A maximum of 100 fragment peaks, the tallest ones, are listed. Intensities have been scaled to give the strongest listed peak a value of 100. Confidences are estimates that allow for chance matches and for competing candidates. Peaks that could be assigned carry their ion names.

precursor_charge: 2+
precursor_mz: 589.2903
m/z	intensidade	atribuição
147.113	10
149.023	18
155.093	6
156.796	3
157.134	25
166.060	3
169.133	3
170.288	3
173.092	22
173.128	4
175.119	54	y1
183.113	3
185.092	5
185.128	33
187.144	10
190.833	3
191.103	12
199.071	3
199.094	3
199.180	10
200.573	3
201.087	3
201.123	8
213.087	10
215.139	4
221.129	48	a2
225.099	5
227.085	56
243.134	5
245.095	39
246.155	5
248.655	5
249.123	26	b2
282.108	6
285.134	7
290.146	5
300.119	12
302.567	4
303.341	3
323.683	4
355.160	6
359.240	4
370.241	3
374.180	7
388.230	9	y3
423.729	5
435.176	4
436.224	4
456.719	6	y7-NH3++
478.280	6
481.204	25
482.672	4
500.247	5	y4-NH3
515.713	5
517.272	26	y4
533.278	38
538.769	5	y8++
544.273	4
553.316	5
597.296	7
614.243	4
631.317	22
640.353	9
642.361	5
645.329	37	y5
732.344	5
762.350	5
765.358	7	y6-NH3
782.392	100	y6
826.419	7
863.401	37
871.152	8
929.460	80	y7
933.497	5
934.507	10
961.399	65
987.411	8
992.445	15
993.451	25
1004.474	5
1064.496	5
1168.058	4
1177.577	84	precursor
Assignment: TFFHQENVR
Probability: 99%
Error: -1.3 ppm
Matched intensity: 40%
Protein: Large subunit GTPase 1 homolog (Lsg1, Q3UM18)
Protein positions: 581-589

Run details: The analysed material came from Mus musculus. Digestion enzyme: trypsin. The instrument in this experiment was Q Exactive HF. These are deconvoluted peaks, so an ion of higher charge, the precursor included, can appear at its 1+ m/z.